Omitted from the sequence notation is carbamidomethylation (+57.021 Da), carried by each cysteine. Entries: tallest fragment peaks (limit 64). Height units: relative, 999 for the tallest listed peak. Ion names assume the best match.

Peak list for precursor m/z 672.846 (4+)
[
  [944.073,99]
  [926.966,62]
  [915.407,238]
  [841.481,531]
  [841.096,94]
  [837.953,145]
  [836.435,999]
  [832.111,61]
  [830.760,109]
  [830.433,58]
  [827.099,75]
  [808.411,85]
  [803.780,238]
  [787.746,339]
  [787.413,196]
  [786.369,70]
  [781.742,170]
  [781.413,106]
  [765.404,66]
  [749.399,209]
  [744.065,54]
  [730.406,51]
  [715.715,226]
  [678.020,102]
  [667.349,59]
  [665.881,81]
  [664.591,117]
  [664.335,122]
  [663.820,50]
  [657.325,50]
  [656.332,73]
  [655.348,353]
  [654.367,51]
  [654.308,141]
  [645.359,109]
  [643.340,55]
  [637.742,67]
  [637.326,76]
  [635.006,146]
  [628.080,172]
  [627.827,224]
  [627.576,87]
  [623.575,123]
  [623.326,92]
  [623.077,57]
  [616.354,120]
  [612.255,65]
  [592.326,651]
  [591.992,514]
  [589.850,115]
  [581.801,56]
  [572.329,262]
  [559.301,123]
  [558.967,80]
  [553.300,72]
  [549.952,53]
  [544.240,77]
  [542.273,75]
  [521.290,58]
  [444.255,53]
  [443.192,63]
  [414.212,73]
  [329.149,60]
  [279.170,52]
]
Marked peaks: 329.15 is y2, 443.19 is y3, 444.26 is b12³⁺, 544.24 is y4, 558.97 is b15³⁺, 559.30 is b15³⁺ M+1, 591.99 is b16³⁺, 592.33 is b16³⁺ M+1, 616.35 is b11²⁺, 635.01 is b17³⁺, 657.33 is y5, 665.88 is b12²⁺, 678.02 is b18³⁺, 715.72 is b19³⁺, 730.41 is b13²⁺, 749.40 is b20³⁺, 786.37 is y6, 787.41 is b21³⁺, 787.75 is b21³⁺ M+1, 836.44 is b22³⁺, 837.95 is b15²⁺, 915.41 is y7
Ranked matches:
  KVHRIEAPSNVVETNVEELTNFY, probability 0.99
Modifications: none; Chemical formula: C119H186N32O39; Intensity explained: 49%; Bond coverage: 11 of 22

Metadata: The biological material was derived from Chlamydomonas reinhardtii. Sample details: run type: fraction series; strain: UTEX 90; material: whole-cell native extract; treatment: DSSO crosslinking (0.5 mM, 1 hour); extract: size exclusion chromatography fraction of native extract; fraction: SEC fraction 15. Proteolysis was carried out with chymotrypsin. Instrument used: Orbitrap Fusion Lumos. Fragmentation used: CID.